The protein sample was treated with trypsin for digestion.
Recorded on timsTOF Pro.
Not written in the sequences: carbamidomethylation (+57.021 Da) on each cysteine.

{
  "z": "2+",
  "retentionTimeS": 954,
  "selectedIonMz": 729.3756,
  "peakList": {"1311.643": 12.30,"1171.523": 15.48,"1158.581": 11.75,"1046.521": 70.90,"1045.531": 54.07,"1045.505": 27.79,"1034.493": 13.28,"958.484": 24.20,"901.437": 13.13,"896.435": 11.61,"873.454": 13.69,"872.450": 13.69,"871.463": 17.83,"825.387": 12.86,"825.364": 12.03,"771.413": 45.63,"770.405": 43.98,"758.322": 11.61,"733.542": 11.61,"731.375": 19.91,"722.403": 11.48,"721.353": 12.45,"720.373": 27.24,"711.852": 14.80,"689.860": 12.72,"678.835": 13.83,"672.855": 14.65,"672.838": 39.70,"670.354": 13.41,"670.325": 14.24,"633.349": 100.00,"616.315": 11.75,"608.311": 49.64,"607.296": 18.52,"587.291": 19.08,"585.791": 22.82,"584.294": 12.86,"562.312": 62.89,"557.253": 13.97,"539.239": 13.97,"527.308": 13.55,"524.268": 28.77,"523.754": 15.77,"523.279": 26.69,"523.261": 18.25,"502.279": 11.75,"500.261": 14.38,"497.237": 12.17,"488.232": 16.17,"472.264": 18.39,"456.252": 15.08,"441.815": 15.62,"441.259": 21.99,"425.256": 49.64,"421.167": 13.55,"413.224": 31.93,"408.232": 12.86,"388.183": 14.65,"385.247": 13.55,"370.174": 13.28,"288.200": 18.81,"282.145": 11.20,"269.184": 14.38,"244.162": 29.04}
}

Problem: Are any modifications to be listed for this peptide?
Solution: No modifications to list.

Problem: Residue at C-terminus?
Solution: R, arginine.

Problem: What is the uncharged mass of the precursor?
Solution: From (m/z − 1.00728) × 2 we get 1456.737 Da.

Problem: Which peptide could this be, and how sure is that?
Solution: LEGISSTHAHHLR
Probability: 99%

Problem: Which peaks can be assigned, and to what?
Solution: 633.349 y(5); 562.312 y(4); 425.256 y(3); 608.311 y(11)++; 770.405 y(6); 672.838 y(12)++; 1045.505 y(9); 720.373 precursor-H2O++; 958.484 y(8); 587.291 b(6); 288.200 y(2); 523.261 y(9)++; 871.463 y(7); 500.261 b(5); 670.325 b(7)-H2O; 408.232 y(3)-NH3; 825.387 b(8); 616.315 y(5)-NH3; 1158.581 y(10); 896.435 b(9); 282.145 b(3)-H2O

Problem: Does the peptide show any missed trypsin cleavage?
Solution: No.

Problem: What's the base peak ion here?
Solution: The ion y(5) gives the peak at m/z 633.349; it corresponds to the last 5 residues (AHHLR), charge 1+.

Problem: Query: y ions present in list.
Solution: y2, y3, y4, y5, y6, y7, y8, y9, y10, y11 and y12.

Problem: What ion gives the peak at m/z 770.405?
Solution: It is y(6) at m/z 770.405: the last 6 residues (HAHHLR), charge 1+.